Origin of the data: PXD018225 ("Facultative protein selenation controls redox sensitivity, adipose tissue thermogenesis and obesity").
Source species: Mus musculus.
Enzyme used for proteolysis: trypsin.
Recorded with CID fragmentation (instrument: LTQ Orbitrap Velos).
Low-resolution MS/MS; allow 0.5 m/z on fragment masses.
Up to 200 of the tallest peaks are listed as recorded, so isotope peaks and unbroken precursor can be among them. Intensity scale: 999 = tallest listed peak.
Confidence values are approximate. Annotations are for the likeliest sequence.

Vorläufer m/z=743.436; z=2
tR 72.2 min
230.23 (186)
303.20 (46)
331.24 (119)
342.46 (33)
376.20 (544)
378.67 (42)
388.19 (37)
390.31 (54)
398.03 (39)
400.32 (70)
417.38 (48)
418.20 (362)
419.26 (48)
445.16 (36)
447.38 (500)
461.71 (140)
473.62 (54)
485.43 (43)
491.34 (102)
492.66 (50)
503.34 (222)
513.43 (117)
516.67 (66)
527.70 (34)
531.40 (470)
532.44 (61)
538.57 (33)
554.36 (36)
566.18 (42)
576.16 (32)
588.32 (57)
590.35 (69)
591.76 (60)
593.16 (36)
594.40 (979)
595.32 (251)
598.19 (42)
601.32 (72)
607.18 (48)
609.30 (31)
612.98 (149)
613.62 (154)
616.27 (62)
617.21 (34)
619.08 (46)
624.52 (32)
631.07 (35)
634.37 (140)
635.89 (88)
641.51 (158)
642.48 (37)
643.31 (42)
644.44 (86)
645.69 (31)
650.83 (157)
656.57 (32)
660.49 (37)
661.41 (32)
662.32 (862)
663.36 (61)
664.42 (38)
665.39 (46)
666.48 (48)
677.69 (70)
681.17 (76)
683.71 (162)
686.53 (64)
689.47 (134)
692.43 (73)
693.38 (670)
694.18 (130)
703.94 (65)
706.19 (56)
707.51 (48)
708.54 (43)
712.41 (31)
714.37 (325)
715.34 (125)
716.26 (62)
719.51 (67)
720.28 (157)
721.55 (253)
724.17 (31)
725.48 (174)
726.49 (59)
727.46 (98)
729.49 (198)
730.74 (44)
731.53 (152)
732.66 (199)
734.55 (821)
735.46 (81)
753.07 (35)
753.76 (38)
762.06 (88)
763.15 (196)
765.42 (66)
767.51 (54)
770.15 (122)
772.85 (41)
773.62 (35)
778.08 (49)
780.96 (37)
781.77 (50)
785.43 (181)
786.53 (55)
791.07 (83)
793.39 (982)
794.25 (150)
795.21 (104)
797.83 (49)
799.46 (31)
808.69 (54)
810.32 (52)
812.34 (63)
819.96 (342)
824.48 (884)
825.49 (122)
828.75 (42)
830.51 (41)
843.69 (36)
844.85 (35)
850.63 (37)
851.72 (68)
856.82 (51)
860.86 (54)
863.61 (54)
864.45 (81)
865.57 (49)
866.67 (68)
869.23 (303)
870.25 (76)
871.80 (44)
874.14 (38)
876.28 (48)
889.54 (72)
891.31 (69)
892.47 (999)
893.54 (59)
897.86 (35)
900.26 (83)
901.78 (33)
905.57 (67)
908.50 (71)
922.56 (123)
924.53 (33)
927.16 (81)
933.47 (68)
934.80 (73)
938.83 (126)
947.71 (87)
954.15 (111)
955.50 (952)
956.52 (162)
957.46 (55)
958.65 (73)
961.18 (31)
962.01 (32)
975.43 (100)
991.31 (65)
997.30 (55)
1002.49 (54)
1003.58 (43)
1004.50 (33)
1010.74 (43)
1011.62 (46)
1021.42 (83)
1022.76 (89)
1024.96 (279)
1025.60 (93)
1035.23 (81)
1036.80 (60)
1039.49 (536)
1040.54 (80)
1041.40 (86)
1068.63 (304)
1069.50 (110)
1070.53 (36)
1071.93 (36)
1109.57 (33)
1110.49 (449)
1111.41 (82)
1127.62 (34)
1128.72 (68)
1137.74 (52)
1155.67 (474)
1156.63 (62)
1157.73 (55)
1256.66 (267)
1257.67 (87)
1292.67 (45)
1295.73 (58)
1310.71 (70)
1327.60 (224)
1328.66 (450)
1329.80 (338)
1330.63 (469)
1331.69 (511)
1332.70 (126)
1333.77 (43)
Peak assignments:
376.20  y1
447.38  y2
594.40  y3
693.38  y4
824.48  y5
955.50  y6
1068.63  y7
1155.67  y8
331.24  b1
418.20  b2
531.40  b3
662.32  b4
793.39  b5
892.47  b6
1039.49  b7
1110.49  b8
1021.42  b7-H2O
303.20  a1
390.31  a2
503.34  a3
634.37  a4
864.45  a6
734.55  p-H2O²⁺
419.26  b2 13C
532.44  b3 13C
595.32  y3 13C
663.36  b4 13C
694.18  y4 13C
794.25  b5 13C
825.49  y5 13C
893.54  b6 13C
956.52  y6 13C
1040.54  b7 13C
1069.50  y7 13C
1111.41  b8 13C
1156.63  y8 13C
Suggested sequence: [+229.1629]-TSLMMVFAK[+229.1629]
Probability: 99%
PTMs: a TMT 6/10/11-plex tag on the N-terminus and a TMT 6/10/11-plex tag on K9 | Share of listed intensity explained: 48% | Source protein: Rho-related GTP-binding protein RhoD (Rhod, P97348) | Residues: 31-39